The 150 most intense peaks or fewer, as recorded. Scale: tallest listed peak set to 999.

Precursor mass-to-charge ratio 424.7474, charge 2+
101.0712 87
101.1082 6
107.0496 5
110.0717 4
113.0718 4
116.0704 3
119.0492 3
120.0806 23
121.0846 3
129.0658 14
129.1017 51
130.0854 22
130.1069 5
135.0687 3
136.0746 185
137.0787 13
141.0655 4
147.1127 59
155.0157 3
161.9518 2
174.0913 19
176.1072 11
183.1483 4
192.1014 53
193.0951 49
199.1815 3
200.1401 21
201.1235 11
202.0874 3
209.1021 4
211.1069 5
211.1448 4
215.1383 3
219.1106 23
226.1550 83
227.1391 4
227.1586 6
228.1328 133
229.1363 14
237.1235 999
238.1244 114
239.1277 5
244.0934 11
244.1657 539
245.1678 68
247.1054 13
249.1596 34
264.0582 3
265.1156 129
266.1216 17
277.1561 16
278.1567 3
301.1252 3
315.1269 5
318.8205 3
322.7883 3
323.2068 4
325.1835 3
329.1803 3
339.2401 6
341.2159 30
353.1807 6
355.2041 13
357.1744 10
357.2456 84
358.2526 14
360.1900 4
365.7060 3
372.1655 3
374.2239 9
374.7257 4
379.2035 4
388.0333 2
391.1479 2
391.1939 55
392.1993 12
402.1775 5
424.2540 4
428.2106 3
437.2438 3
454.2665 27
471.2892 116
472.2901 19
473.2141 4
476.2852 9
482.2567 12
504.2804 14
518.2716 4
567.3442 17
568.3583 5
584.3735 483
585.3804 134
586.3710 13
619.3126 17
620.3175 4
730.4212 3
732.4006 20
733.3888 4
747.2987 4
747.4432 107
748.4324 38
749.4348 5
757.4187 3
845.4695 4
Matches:
* TYLNLPK 99%
Elemental formula: C40H65N9O11 | Monoisotopic mass: 847.4804 Da | Mass error: -0.1 ppm | Intensity explained: 85% | Backbone bonds with an ion: 6 of 6 | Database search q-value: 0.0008 | Protein match: SPbeta prophage-derived pesticidal crystal protein-like YokG (yokG, O32000) | Location: 53-59 | Taxon: Bacillus subtilis | Measured neutral mass: 847.480 Da | Order not shown by the fragments: none
Fragment ions:
ion	m/z
y(1)	147.11
y(2)	244.17
y(3)	357.25
y(4)	471.29
y(5)	584.37
y(6)	747.44
y(6)²⁺	374.22
b(2)	265.12
y(1)-H2O	129.10
y(1)-NH3	130.09
y(2)-H2O	226.16
y(2)-NH3	227.14
y(3)-H2O	339.24
y(4)-NH3	454.27
y(5)-NH3	567.34
y(6)-NH3	730.42
y(6)-NH3²⁺	365.71
b(2)-H2O	247.11
b(3)-H2O	360.19
a(2)	237.12
int LP-CO	183.15
int LN-CO	200.14
int LP	211.14
int LN	228.13
int NLP	325.18
int LNL	341.22
int YLN	391.19
int YLNL	504.28
imm(K)	101.11
imm(Y)	136.07
y(1)-H2O iso1	130.11
imm(Y) iso1	137.08
y(2)-H2O iso1	227.16
int LN iso1	229.14
a(2) iso1	238.12
a(2) iso2	239.13
y(2) iso1	245.17
b(2) iso1	266.12
y(3) iso1	358.25
y(6)²⁺ iso1	374.73
int YLN iso1	392.20
y(4) iso1	472.29
y(5) iso1	585.38
Probably co-isolated: AGADLIITYHAK/3 at m/z 424.90, with b(2) 129.07, b(4) 315.13, y(3) 355.20, b(5) 428.21, y(4) 518.27, y(5) 619.31, y(6) 732.40

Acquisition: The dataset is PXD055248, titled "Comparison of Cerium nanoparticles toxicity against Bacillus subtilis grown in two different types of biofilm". The sample material stems from Bacillus subtilis. Sample conditions: strain: NCIB3610. The peptides come from proteins digested with trypsin. Note that the instrument was Q Exactive.